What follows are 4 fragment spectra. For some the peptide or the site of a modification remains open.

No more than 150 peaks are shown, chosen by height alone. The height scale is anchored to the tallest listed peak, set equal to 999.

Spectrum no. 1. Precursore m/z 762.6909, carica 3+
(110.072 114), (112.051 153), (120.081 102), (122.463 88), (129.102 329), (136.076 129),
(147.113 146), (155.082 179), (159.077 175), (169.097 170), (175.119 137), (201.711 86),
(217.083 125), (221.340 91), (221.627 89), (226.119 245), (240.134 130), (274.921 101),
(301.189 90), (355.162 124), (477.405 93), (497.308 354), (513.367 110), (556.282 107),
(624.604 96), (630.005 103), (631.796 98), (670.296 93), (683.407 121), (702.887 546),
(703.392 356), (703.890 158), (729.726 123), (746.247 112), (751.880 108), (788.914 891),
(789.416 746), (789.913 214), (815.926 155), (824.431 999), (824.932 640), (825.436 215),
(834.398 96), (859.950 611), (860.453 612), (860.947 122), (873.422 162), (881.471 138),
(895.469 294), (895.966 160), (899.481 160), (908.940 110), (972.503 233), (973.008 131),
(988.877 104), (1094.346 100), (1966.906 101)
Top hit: none found

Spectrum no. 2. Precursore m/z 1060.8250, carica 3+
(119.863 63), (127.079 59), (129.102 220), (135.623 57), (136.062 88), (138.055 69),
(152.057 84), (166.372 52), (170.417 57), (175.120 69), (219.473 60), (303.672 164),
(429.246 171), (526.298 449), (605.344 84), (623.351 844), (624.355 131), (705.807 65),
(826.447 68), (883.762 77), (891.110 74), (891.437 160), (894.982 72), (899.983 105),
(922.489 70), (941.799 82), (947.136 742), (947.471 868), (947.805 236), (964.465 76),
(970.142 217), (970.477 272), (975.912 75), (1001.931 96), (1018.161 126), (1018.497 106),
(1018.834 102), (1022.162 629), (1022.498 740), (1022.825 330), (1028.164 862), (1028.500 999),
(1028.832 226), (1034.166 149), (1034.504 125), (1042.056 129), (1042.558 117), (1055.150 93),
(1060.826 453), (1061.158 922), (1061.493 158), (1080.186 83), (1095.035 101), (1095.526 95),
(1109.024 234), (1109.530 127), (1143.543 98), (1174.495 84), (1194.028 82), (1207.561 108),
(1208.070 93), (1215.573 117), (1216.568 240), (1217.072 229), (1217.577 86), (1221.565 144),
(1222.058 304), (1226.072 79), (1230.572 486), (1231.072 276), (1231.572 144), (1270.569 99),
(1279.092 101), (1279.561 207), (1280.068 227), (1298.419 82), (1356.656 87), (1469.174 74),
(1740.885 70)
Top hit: no reliable match

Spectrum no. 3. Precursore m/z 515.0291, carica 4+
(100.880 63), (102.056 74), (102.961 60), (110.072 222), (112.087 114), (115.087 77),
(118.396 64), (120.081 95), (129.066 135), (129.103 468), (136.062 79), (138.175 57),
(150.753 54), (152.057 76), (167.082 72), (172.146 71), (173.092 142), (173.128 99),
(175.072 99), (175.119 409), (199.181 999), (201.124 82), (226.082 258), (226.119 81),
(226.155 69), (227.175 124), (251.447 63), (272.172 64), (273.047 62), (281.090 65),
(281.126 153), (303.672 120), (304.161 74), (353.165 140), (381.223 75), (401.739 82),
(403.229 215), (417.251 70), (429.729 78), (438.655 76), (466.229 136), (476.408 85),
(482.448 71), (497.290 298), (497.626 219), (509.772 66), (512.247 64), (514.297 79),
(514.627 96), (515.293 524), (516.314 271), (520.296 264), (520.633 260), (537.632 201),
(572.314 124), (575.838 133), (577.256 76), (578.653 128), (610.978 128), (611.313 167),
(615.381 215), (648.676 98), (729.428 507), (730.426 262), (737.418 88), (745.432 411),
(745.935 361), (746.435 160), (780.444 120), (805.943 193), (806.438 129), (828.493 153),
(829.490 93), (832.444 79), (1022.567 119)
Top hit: IISSS(ph)PNKKGHVNVIVER (65%); else IIS(ph)SSPNKKGHVNVIVER (20%); else IISS(ph)SPNKKGHVNVIVER (10%)
The peaks do not settle the modification site.
Fragment annotation (top candidate): 102.056 imm(E), 110.072 imm(H), 112.087 imm(R-NH3), 173.128 internal-IS-CO, 175.072 internal-SS, 175.119 y1, 199.181 a2, 201.124 internal-IS, 227.175 b2, 304.161 y2, 403.229 y3, 497.290 y13^3, 497.626 y13^3 M+1, 575.838 y10^2, 610.978 y16^3, 611.313 y16^3 M+1, 615.381 y5, 648.676 y17^3, 729.428 y6, 730.426 y6 M+1, 745.432 y13^2, 745.935 y13^2 M+1, 746.435 y13^2 M+2, 828.493 y7, 829.490 y7 M+1, 1022.567 y9

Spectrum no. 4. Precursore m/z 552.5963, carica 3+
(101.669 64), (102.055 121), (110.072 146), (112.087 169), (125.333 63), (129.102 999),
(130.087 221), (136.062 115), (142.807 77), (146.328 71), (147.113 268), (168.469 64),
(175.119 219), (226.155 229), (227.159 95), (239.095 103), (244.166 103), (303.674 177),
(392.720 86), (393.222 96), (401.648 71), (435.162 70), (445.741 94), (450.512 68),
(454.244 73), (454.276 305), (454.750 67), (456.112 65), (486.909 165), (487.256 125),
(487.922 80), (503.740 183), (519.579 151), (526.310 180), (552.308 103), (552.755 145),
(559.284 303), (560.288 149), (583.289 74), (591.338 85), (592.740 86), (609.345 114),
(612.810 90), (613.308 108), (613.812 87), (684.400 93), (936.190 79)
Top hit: no reliable match

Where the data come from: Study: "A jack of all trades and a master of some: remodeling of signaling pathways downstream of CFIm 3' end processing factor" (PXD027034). The material is from Homo sapiens. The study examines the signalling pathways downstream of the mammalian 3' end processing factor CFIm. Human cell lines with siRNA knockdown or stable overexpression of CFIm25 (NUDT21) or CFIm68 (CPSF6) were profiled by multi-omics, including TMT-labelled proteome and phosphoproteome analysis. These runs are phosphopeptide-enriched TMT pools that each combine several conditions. Sample conditions: material: cultured cells (cell line). Acquisition was done on Q Exactive HF.